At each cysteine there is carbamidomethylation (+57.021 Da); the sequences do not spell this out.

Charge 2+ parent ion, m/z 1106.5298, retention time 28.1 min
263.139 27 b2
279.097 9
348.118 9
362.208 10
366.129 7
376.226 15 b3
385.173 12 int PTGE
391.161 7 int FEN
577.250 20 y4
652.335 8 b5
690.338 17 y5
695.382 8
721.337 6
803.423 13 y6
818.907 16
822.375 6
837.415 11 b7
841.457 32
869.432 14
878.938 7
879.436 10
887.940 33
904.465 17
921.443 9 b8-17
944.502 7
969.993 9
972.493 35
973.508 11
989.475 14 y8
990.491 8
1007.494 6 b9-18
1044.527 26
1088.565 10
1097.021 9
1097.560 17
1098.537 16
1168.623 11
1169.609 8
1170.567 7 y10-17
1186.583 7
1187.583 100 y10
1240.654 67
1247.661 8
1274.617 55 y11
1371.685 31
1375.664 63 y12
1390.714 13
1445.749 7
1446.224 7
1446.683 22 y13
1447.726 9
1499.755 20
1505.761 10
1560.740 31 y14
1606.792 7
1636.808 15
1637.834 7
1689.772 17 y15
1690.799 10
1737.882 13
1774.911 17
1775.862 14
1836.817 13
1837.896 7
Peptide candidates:
1. VYIFENATSPTGELLCNQR (prob. 90%)
Modifications: only the fixed ones; Theoretical neutral mass: 2211.0630 Da; From protein: GAF domain-containing protein (HNV28_24975, A0A7Y4ILZ2); Species: Myxococcus xanthus; Observed mass: 2211.045 Da; Residues whose order the peaks leave open: V1-Y2, P10-T11, G12-E13, C16-R19

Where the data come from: Organism: Myxococcus xanthus. The study asks how the diguanylate cyclase DmxA is recruited to the cell division site in Myxococcus xanthus and how its cytokinesis-timed c-di-GMP burst yields phenotypically similar daughter cells. Proximity labelling with miniTurbo-tagged baits (DmxA, FtsK) versus an sfGFP-miniTurbo control was used in cephalexin-treated cells to find divisome partners. Recorded for this sample: material: cells; treatment: biotin 100 µM and cephalexin 35 µg/ml; time: 4 h; medium: 1% CTT liquid medium; extract: streptavidin enrichment of biotinylated proteins, on-bead tryptic digest. Proteolysis was carried out with trypsin. Fragmentation was carried out by HCD, with Orbitrap Exploris 480 as the instrument.